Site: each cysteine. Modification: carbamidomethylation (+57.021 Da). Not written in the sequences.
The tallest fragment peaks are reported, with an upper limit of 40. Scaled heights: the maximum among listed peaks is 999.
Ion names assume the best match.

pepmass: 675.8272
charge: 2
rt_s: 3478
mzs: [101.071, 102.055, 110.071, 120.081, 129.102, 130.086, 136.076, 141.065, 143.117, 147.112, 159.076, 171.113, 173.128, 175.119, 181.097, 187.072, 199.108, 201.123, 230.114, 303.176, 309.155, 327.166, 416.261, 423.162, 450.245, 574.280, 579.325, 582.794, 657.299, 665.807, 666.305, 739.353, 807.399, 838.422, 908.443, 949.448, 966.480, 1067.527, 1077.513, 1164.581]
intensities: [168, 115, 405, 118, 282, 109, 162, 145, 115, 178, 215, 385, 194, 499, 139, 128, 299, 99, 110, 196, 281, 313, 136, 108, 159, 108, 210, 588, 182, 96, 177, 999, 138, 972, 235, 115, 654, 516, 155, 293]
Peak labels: 175.119 = y1 +R, 303.176 = y2 +Q, 416.261 = y3 +L, 579.325 = y4 +Y, 739.353 = y5 +C, 838.422 = y6 +V, 966.480 = y7 +Q, 1067.527 = y8 +T, 1164.581 = y9 +P, 582.794 = y9^2+, 187.072 = b2 +GE, 949.448 = y7-17, 574.280 = y9-17^2+, 159.076 = a2, 171.113 = internal PT-28, 181.097 = internal PT-18, 199.108 = internal PT, 230.114 = internal TQ, 309.155 = internal PTQ-18, 327.166 = internal PTQ, 101.071 = Q immonium, 102.055 = E immonium, 136.076 = Y immonium
Possible sequences:
#1 GEPTQVCYLQR: 99%
Monoisotopic mass: 1349.6398 Da
Mass error: +0.0 ppm
Cleavages seen: 9 of 10
From protein: F-box only protein 24 (FBXO24, O75426)
Protein positions: 398-408
Taxon: Homo sapiens
Neutral mass: 1349.640 Da

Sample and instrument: This sample is of Homo sapiens origin. Sample conditions: material: ejaculated spermatozoa. Protease for the digest: trypsin. Fragmentation mode: HCD.